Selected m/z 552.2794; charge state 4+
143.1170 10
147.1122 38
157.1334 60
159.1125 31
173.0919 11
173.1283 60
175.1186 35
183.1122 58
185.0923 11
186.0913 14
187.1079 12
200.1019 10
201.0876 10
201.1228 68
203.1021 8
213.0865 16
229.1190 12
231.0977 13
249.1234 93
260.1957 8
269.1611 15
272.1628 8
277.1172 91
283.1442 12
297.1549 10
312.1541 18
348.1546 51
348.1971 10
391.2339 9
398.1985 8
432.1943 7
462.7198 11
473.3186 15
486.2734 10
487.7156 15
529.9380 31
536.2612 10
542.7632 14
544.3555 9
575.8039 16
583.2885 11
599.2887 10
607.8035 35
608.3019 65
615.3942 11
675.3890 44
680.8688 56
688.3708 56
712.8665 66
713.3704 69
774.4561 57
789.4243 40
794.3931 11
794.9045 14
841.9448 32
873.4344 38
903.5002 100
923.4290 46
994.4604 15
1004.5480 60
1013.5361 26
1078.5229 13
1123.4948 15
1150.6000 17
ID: FEAISAYPIHGM(ox)EEAAGIKR
Chance of being right: 0.99
Close rivals: none found
PTMs: oxidation on M12; Chemical formula: C98H152N26O30S; Matched intensity: 37%; From protein: Iron ABC transporter (B9G79_10825, A0A1Z3N973); Protein's organism: Bdellovibrio bacteriovorus; Observed mass: 2205.088 Da; Residues whose order the peaks leave open: F1-E2, S5-A6, P8-I9, H10-E14, G17-K19
Ion assignments: 175.1186 (y1) | 200.1019 (internal AAG) | 249.1234 (a2) | 277.1172 (b2) | 348.1546 (b3) | 473.3186 (y4) | 529.9380 (y14^3) | 544.3555 (y5) | 575.8039 (y11-64^2) | 599.2887 (y11-17^2) | 607.8035 (y11^2) | 615.3942 (y6) | 680.8688 (y13-64^2) | 712.8665 (y13^2) | 713.3704 (y13^2+i) | 794.3931 (y14^2) | 873.4344 (y16^2) | 1013.5361 (y10-64) | 1150.6000 (y11-64)

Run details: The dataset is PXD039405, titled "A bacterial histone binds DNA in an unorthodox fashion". Recorded for this sample: organism: Bdellovibrio bacteriovorus; material: cells; extract: whole cell extract; method: Q Exactive, HCD, 120 min gradient. Protein cleavage by trypsin. The fragmentation method was HCD.